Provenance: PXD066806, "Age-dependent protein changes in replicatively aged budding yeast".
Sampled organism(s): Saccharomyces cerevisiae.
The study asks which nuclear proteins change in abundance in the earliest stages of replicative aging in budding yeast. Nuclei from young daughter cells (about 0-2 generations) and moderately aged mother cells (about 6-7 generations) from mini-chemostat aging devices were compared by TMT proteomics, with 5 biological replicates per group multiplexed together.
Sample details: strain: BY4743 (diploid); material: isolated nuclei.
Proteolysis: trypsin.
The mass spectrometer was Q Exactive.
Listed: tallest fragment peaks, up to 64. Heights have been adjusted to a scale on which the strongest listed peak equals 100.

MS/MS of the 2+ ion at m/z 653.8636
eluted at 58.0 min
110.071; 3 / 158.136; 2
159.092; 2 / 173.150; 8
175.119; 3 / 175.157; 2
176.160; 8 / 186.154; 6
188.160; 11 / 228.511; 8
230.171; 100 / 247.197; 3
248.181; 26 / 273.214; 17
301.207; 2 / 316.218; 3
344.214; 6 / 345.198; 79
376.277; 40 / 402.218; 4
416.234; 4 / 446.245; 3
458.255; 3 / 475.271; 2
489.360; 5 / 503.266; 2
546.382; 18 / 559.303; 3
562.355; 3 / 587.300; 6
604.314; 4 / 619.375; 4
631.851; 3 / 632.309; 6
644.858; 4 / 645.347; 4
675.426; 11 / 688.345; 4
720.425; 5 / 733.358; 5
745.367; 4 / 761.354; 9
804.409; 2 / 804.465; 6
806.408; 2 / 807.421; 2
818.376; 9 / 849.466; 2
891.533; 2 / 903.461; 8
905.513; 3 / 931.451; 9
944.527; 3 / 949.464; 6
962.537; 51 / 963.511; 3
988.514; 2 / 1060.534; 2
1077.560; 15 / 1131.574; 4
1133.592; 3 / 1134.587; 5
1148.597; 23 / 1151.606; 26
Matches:
1. [TMT6plex]-N[Deamidated]GTEEGLK[TMT6plex] (almost certain)
Theoretical neutral mass: 1305.7182 Da
Matched intensity: 60%
Cleavages seen: 7 of 7
Observed mass: 1305.713 Da
Order not fixed by the main ion series: none
Matched peaks:
110.071; 3 (n/a) / 158.136; 2 (n/a)
159.092; 2 (n/a) / 173.150; 8 (n/a)
175.119; 3 (n/a) / 175.157; 2 (n/a)
176.160; 8 (n/a) / 186.154; 6 (n/a)
188.160; 11 (n/a) / 228.511; 8 (n/a)
230.171; 100 (intact tag) / 247.197; 3 (n/a)
248.181; 26 (n/a) / 273.214; 17 (n/a)
301.207; 2 (n/a) / 316.218; 3 (n/a)
344.214; 6 (n/a) / 345.198; 79 (b1)
376.277; 40 (y1) / 402.218; 4 (b2)
416.234; 4 (n/a) / 446.245; 3 (n/a)
458.255; 3 (n/a) / 475.271; 2 (a3)
489.360; 5 (y2) / 503.266; 2 (b3)
546.382; 18 (y3) / 559.303; 3 (n/a)
562.355; 3 (n/a) / 587.300; 6 (n/a)
604.314; 4 (a4) / 619.375; 4 (n/a)
631.851; 3 (n/a) / 632.309; 6 (b4)
644.858; 4 (parent-H2O++) / 645.347; 4 (n/a)
675.426; 11 (y4) / 688.345; 4 (n/a)
720.425; 5 (n/a) / 733.358; 5 (a5)
745.367; 4 (n/a) / 761.354; 9 (b5)
804.409; 2 (n/a) / 804.465; 6 (y5)
806.408; 2 (n/a) / 807.421; 2 (n/a)
818.376; 9 (b6) / 849.466; 2 (n/a)
891.533; 2 (n/a) / 903.461; 8 (a7)
905.513; 3 (y6) / 931.451; 9 (b7)
944.527; 3 (y7-H2O) / 949.464; 6 (n/a)
962.537; 51 (y7) / 963.511; 3 (n/a)
988.514; 2 (n/a) / 1060.534; 2 (n/a)
1077.560; 15 (n/a) / 1131.574; 4 (n/a)
1133.592; 3 (n/a) / 1134.587; 5 (n/a)
1148.597; 23 (n/a) / 1151.606; 26 (n/a)